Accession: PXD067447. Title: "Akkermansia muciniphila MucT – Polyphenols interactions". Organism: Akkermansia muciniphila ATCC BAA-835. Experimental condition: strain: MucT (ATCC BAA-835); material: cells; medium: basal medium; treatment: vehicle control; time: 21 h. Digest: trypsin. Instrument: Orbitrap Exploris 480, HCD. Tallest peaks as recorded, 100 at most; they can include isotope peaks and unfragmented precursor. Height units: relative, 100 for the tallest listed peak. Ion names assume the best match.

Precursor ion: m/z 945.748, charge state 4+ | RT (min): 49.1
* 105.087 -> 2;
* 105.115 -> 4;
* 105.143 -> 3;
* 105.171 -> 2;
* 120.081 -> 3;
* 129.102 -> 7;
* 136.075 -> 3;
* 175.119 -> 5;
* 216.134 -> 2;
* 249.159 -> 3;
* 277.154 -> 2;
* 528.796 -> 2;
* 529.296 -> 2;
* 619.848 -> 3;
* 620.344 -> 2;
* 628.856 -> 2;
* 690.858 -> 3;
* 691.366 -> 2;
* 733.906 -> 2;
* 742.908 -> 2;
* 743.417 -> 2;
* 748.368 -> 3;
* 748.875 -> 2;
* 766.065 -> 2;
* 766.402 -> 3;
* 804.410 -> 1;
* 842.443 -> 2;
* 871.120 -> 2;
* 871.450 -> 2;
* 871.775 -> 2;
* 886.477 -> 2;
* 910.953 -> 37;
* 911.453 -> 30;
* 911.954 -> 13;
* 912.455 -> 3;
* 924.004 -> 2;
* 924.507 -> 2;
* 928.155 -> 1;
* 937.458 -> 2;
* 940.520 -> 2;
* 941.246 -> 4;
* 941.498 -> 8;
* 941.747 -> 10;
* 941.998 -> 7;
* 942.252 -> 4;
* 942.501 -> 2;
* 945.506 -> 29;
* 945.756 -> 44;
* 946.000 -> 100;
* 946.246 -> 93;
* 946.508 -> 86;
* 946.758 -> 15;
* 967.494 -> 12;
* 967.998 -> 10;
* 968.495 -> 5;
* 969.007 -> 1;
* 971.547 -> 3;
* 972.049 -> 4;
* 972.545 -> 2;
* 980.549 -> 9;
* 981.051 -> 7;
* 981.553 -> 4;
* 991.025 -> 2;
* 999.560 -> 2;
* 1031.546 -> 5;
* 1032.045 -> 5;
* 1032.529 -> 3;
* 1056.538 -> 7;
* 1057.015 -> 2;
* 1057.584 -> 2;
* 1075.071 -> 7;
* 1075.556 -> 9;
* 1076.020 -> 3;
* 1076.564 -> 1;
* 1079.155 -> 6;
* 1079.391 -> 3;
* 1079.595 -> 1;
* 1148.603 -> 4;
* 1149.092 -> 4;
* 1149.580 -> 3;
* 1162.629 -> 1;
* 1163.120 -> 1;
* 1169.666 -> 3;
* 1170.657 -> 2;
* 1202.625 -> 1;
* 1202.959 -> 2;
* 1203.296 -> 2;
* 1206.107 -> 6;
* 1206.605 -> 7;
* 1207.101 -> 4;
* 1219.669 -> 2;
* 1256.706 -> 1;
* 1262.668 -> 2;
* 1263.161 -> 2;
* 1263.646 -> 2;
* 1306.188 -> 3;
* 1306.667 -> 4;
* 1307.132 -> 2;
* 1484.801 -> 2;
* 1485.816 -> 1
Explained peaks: 175.12 (y1 +R); 690.86 (y12^2); 748.37 (y13^2 +D); 910.95 (y16^2 +PLD); 967.49 (y17^2 +L); 1031.55 (y18^2 +K); 1075.07 (y19^2 +S); 1148.60 (y20^2 +F); 766.07 (y20^3); 1206.11 (y21^2 +D); 804.41 (y21^3); 1262.67 (y22^2 +L); 1306.19 (y23^2 +S); 871.12 (y23^3); 249.16 (b4^2); 886.48 (b7 +YPE); 999.56 (b8 +L); 528.80 (b9^2 +G); 1169.67 (b10 +I); 1256.71 (b11 +S); 628.86 (b11^2); 1484.80 (b13 +LD); 742.91 (b13^2); 924.00 (b16^2 +FSK); 980.55 (b17^2 +L); 1202.63 (b32^3); 619.85 (b11-18^2); 733.91 (b13-18^2); 971.55 (b17-18^2); 941.25 (prec-18^4); 941.50 (prec-17^4); 945.76 (prec^4); 216.13 (internal SK); 120.08 (imm(F)); 136.08 (imm(Y)); 529.30 (b9^2 13C); 620.34 (b11-18^2 13C); 691.37 (y12^2 13C); 748.88 (y13^2 13C); 766.40 (y20^3 13C); 871.45 (y23^3 13C); 911.45 (y16^2 13C); 911.95 (y16^2 13C2); 912.46 (y16^2 13C3); 924.51 (b16^2 13C); 941.75 (prec-17^4 13C); 942.00 (prec-17^4 13C2); 942.25 (prec-17^4 13C3); 946.00 (prec^4 13C); 946.25 (prec^4 13C2); 968.00 (y17^2 13C); 968.50 (y17^2 13C2); 972.05 (b17-18^2 13C); 972.55 (b17-18^2 13C2); 981.05 (b17^2 13C); 981.55 (b17^2 13C2); 1032.05 (y18^2 13C); 1202.96 (b32^3 13C); 1203.30 (b32^3 13C2); 1206.61 (y21^2 13C); 1207.10 (y21^2 13C2); 1263.16 (y22^2 13C); 1485.82 (b13 13C)
Likeliest peptide: QLVRYPELGISLDFSKLPLDDAFLSSMQGRIDR
Est. probability: 99%
Other possibilities: none
Modified residues: none
Calculated mass: 3778.9716 Da
Cleavages seen: 15 of 32
Source protein: Glucose-6-phosphate isomerase (pgi, B2UNS2)
Residues: 10-42
Organism: Akkermansia muciniphila
Neutral mass: 3778.963 Da